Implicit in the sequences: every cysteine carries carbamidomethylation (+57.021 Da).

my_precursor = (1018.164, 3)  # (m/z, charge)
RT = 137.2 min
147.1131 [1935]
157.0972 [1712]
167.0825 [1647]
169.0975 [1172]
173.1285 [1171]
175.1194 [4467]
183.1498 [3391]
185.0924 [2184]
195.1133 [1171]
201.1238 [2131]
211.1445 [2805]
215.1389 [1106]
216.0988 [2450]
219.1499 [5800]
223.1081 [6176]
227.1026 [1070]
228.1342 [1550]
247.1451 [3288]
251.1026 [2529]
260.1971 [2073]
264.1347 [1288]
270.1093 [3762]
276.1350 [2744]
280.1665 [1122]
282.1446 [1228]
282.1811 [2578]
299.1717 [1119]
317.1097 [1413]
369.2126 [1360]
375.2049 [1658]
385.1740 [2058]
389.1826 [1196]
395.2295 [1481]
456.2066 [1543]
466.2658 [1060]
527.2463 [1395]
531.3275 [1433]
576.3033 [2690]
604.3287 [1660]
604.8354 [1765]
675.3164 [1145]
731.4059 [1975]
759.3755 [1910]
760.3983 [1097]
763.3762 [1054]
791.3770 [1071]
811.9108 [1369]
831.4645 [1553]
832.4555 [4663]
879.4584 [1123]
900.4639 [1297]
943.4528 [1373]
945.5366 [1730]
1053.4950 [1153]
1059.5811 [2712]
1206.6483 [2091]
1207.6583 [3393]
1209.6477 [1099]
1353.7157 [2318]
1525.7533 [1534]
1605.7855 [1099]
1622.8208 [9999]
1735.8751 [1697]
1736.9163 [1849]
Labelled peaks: y(1) at 175.1194; a(2) at 219.1499; b(2) at 247.1451; internal-PSP-H2O at 264.1347; internal-PGD at 270.1093; internal-PSP at 282.1446; internal-PLA at 282.1811; internal-SPLA at 369.2126; b(3) at 375.2049; internal-PSPL at 395.2295; internal-PSPLA at 466.2658; y(4) at 531.3275; y(6) at 731.4059; y(13)^2 at 763.3762; y(14)^2 at 811.9108; y(7) at 832.4555; y(8) at 945.5366; y(9) at 1059.5811; y(10) at 1206.6483; y(11) at 1353.7157; y(13) at 1525.7533; y(14)-NH3 at 1605.7855; y(14) at 1622.8208
Candidate: VFQPSPLASQFDLPGDFFNLTAEEVKR
Posterior probability: 0.90
Mods: none; Molecular formula: C141H210N34O42; Calculated mass: 3051.5342 Da; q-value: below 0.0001; Source protein: UBX domain-containing protein (UBXN6, A0ABI8AR73); Location: 276-302; Species: Felis catus; Neutral mass: 3051.470 Da; Stretches of unproven order: V1-F2, P4-L13, G15-D16, A22-E23, E24-K26

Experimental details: The sample was prepared from Felis catus. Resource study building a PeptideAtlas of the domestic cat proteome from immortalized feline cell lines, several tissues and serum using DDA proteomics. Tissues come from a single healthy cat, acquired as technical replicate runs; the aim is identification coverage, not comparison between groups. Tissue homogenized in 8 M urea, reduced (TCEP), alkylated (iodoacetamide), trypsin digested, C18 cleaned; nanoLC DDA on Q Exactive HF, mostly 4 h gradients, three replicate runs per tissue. The sample: material: brain tissue; health: healthy. Proteins were cut into peptides with trypsin. The fragmentation method was HCD, and the measurements were made on Q Exactive HF.